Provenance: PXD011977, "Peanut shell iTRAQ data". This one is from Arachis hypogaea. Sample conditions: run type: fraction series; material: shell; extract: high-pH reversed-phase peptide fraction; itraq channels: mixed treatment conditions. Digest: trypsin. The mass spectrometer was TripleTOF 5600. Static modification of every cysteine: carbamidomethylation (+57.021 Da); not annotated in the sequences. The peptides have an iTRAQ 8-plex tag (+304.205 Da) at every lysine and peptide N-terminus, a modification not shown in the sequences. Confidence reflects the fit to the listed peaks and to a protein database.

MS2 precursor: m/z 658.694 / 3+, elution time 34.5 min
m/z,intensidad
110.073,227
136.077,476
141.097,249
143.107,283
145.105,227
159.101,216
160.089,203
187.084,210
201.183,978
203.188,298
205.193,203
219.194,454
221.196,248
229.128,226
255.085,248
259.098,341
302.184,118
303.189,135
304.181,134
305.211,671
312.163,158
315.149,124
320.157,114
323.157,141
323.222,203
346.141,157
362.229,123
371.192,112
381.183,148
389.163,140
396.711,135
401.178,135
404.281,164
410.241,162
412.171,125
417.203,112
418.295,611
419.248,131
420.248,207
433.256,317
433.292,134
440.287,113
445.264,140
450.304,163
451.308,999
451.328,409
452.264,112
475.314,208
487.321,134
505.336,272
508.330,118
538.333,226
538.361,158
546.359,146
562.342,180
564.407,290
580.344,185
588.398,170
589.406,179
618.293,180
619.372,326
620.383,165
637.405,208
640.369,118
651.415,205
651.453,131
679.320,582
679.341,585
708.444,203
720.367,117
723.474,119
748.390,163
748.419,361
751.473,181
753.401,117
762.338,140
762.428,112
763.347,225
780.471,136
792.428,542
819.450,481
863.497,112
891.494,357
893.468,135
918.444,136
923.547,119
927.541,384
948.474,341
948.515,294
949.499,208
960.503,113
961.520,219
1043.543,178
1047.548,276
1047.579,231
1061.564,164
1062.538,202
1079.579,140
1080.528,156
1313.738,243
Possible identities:
* LSNEAEVFESLK (0.90)
Mods: only the fixed ones | Monoisotopic mass: 1973.0931 Da | Explained intensity: 17% | Bonds covered: 8 of 11 | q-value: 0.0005 | Observed mass: 1973.060 Da | Order taken from the database: E6-V7, E9-S10, L11-K12
Annotation:
mz,ion
564.407,y2
780.471,y4
927.541,y5
418.295,b1
505.336,b2
619.372,b3
748.419,b4
819.450,b5
1047.548,b7
487.321,b2-H2O
305.211,tag ion